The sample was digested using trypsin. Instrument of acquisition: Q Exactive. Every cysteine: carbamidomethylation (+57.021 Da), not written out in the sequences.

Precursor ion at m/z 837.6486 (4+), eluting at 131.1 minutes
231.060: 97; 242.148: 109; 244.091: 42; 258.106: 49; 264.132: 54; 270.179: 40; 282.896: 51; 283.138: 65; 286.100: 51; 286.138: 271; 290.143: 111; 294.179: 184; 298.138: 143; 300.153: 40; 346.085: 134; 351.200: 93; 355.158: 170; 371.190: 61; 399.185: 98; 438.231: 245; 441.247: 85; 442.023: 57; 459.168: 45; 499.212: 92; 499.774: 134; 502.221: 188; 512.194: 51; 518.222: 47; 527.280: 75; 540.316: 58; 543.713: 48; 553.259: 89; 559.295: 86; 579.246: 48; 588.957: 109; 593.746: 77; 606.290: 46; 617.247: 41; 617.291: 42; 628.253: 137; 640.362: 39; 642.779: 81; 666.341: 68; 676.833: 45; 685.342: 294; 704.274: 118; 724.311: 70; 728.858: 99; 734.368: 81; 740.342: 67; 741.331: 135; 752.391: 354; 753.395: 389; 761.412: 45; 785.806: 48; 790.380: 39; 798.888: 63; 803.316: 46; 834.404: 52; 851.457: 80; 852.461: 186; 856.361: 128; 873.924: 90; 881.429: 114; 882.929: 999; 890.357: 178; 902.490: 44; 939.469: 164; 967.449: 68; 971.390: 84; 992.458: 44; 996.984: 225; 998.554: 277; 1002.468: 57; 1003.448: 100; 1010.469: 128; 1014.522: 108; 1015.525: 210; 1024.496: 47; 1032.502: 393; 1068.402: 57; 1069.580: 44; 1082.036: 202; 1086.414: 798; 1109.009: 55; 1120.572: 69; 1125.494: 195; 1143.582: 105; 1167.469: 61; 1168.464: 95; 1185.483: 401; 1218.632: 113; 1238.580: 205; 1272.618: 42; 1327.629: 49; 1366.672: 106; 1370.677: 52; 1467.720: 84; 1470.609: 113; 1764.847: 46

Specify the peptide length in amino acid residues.
31 residues in total.

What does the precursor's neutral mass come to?
Result 3346.565 Da; calc: (m/z − 1.00728) × 4.

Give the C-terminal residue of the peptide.
It is lysine (K).

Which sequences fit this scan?
1. PANSEELDDDVVADLPAETKLDESQIDSGFK (prob. 0.99)

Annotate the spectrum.
internal DD = 231.06, internal QI = 242.15, internal VVA = 270.18, b3+ = 283.14, internal VAD = 286.14, y2+ = 294.18, internal PAE = 298.14, internal ADL = 300.15, internal DDD = 346.09, y3+ = 351.20, internal PAET = 399.19, y4+ = 438.23, internal LDDD = 459.17, b5+ = 499.21, internal PAETK = 527.28, y5+ = 553.26, y16+++ = 588.96, b6+ = 628.25, internal PAETKL = 640.36, y6+ = 666.34, b7-NH3+ = 724.31, y13++ = 734.37, b7+ = 741.33, y14-NH3++ = 790.38, y14++ = 798.89, y15++ = 834.40, b8+ = 856.36, y16-H2O++ = 873.92, y8+ = 881.43, y16++ = 882.93, y17++ = 939.47, b9+ = 971.39, y9-H2O+ = 992.46, y18++ = 996.98, y9+ = 1010.47, y19++ = 1032.50, b10-H2O+ = 1068.40, y20++ = 1082.04, b10+ = 1086.41, y10+ = 1125.49, b11-H2O+ = 1167.47, b11-NH3+ = 1168.46, b11+ = 1185.48, y11+ = 1238.58, y12+ = 1366.67, y13+ = 1467.72, b14+ = 1470.61, y16+ = 1764.85